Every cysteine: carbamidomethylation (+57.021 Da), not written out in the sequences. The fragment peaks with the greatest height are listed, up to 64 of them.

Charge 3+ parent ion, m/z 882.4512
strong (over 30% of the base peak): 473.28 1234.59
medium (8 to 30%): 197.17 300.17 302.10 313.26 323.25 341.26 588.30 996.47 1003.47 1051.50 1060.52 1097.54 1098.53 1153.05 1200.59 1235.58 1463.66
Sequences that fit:
1. KVIWIDEGLKNDHTDGHVDNIAR: 90%
Molecular formula: C115H181N35O37
Monoisotopic mass: 2644.3358 Da
Precursor error: -1.5 ppm
Intensity explained: 79%
Precursor neutral mass: 2644.332 Da
Order not shown by the fragments: K1-I3, W4-I5, D6-K10, N11-D12, D15-V18, N20-I21, A22-R23
Matched peaks: y4 at 473.28; y11 at 1234.59; internal IW at 300.17; y18²⁺ at 1003.47; y19-NH3²⁺ at 1051.50; y9 at 996.47; b3-H2O at 323.25; y5 at 588.30; y13 at 1463.66; y10 at 1097.54; a3 at 313.26; y20²⁺ at 1153.05; b21²⁺ at 1200.59; b3 at 341.26

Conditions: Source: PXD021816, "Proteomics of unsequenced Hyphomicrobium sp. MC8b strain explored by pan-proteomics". The origin of the sample is Hyphomicrobium sp. MC8b. Recorded for this sample: strain: MC8b; material: cells; medium: mineral minimal medium; time: exponential phase; genome: PRJEB40967. Proteins were subjected to digestion with trypsin. The spectra were recorded on Q Exactive HF.